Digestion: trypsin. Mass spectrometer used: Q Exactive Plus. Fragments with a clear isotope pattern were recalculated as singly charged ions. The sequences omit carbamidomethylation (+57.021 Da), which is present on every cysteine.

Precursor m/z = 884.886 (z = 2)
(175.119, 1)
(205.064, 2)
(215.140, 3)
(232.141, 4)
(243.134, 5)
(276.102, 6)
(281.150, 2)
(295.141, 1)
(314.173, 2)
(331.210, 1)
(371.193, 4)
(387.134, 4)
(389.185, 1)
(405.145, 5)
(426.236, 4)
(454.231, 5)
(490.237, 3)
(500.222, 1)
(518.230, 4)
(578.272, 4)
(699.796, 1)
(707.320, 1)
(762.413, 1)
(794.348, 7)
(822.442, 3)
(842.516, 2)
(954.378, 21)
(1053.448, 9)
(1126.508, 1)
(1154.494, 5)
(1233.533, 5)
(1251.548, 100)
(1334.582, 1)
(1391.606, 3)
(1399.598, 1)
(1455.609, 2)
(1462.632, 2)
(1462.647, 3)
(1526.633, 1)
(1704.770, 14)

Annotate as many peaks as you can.
1251.55 -> y11, 954.38 -> y8, 1053.45 -> y9, 794.35 -> y7, 276.10 -> internal-AGM(ox), 1233.53 -> y11-H2O, 454.23 -> b5-CH4SO, 1154.49 -> y10, 243.13 -> b2, 405.15 -> internal-EAGM(ox), 371.19 -> b4, 518.23 -> b5, 232.14 -> y2, 578.27 -> y5, 490.24 -> a5, 215.14 -> a2, 1462.65 -> y14-CH4SO, 1391.61 -> y13-CH4SO, 1455.61 -> y13, 314.17 -> b3, 205.06 -> internal-GM(ox), 707.32 -> y6, 699.80 -> y12 2+, 1334.58 -> y12-CH4SO, 1526.63 -> y14, 331.21 -> y3, 175.12 -> y1, 500.22 -> b5-H2O

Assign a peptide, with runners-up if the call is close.
IEAGM(ox)PTVCSESCVGR
Est. probability: 0.99

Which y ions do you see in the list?
y1, y2, y3, y5, y6, y7, y8, y9, y10, y11, y12, y13 and y14.

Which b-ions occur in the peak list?
b2, b3, b4 and b5.

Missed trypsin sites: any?
Missed sites: 0.